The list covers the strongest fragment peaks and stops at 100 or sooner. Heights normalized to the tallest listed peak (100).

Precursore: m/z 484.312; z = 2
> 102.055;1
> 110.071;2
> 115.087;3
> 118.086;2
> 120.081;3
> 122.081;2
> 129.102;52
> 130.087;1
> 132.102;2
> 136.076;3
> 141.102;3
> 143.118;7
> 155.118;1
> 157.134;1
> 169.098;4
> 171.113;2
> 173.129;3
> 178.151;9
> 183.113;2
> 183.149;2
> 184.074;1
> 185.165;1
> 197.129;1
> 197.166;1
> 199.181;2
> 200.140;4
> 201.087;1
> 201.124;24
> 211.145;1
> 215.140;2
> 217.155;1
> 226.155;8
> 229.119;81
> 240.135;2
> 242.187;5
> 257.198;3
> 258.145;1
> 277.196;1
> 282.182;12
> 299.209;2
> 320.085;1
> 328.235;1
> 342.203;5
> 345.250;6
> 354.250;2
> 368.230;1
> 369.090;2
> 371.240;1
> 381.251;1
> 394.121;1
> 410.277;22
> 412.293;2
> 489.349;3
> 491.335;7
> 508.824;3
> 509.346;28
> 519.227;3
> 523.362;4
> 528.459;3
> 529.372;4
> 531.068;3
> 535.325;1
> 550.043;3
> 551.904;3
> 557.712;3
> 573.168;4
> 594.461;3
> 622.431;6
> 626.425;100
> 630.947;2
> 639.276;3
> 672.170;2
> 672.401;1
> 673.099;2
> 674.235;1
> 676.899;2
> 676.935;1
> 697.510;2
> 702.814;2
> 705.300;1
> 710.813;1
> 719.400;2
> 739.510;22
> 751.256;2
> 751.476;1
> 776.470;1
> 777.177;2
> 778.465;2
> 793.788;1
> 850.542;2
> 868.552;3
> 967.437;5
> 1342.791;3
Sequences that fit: {"VEIPALKVV": 0.99}
Chemical formula: C46H82N10O12
Explained intensity: 60%
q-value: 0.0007
Source protein: Selenocysteine-specific elongation factor (EEFSEC, P57772)
Protein's organism: Homo sapiens
Residues the ladder does not order: A5-L6
Identified fragments: 102.06: immonium E, 118.09: y1, 141.10: PA-CO internal, 169.10: PA internal, 183.15: IP-CO internal, 201.12: a2, 211.15: IP internal, 217.16: y2, 229.12: b2, 242.19: LK internal, 282.18: IPA internal, 342.20: b3, 345.25: y3, 410.28: PALK internal, 412.29: ALKV internal, 509.35: PALKV internal, 529.37: y5, 626.43: y6, 739.51: y7, 751.48: b7, 850.54: b8, 868.55: y8

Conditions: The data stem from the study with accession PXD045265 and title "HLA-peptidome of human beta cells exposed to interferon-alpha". Sample from Homo sapiens. The sample: strain: ECN90 beta-cell line; material: pancreatic beta cells; treatment: interferon-alpha; fraction: odd HPLC fractions pool. Note that the peptides were measured with no protease digestion. The instrument was Q Exactive HF.